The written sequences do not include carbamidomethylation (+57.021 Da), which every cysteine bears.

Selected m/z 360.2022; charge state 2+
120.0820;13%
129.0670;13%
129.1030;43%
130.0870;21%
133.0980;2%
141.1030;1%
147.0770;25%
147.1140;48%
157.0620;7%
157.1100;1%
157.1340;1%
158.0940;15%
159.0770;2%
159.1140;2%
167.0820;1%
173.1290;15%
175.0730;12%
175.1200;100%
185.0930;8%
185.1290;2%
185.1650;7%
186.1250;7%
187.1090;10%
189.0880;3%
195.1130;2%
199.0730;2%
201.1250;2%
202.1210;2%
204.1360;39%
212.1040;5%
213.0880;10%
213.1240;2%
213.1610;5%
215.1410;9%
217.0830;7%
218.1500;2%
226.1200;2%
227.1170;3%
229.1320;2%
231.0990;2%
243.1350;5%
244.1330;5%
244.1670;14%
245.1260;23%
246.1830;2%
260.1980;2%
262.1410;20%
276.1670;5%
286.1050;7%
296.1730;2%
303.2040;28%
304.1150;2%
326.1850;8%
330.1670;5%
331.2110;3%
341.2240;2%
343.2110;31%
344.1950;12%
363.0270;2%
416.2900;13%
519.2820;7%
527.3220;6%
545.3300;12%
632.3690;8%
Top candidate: SSEIVGK (99%)
Mods: none
Chemical formula: C30H54N8O12
Mass error: +5.2 ppm
Bonds covered: 6 of 6
Ions assigned:
120.0820;13% <unassigned>
129.0670;13% <unassigned>
129.1030;43% <y1-H2O>
130.0870;21% <y1-NH3>
133.0980;2% <unassigned>
141.1030;1% <unassigned>
147.0770;25% <a2>
147.1140;48% <y1>
157.0620;7% <b2-H2O>
157.1100;1% <unassigned>
157.1340;1% <unassigned>
158.0940;15% <unassigned>
159.0770;2% <unassigned>
159.1140;2% <unassigned>
167.0820;1% <unassigned>
173.1290;15% <unassigned>
175.0730;12% <b2>
175.1200;100% <unassigned>
185.0930;8% <unassigned>
185.1290;2% <unassigned>
185.1650;7% <unassigned>
186.1250;7% <y2-H2O>
187.1090;10% <y2-NH3>
189.0880;3% <unassigned>
195.1130;2% <unassigned>
199.0730;2% <unassigned>
201.1250;2% <unassigned>
202.1210;2% <unassigned>
204.1360;39% <y2>
212.1040;5% <unassigned>
213.0880;10% <unassigned>
213.1240;2% <unassigned>
213.1610;5% <unassigned>
215.1410;9% <unassigned>
217.0830;7% <unassigned>
218.1500;2% <unassigned>
226.1200;2% <unassigned>
227.1170;3% <unassigned>
229.1320;2% <unassigned>
231.0990;2% <unassigned>
243.1350;5% <unassigned>
244.1330;5% <unassigned>
244.1670;14% <unassigned>
245.1260;23% <unassigned>
246.1830;2% <unassigned>
260.1980;2% <unassigned>
262.1410;20% <unassigned>
276.1670;5% <unassigned>
286.1050;7% <b3-H2O>
296.1730;2% <unassigned>
303.2040;28% <y3>
304.1150;2% <b3>
326.1850;8% <unassigned>
330.1670;5% <int(SEI)>
331.2110;3% <unassigned>
341.2240;2% <unassigned>
343.2110;31% <unassigned>
344.1950;12% <unassigned>
363.0270;2% <unassigned>
416.2900;13% <y4>
519.2820;7% <unassigned>
527.3220;6% <y5-H2O>
545.3300;12% <y5>
632.3690;8% <y6>

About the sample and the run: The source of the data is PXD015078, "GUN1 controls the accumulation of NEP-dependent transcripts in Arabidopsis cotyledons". Sample: Arabidopsis thaliana. Experimental condition: strain: Col-0; genotype: wild type; material: seedlings (cotyledons); treatment: lincomycin; time: 6 days after sowing; extract: soluble protein fraction. The proteins underwent trypsin digestion. The instrument used was Q Exactive.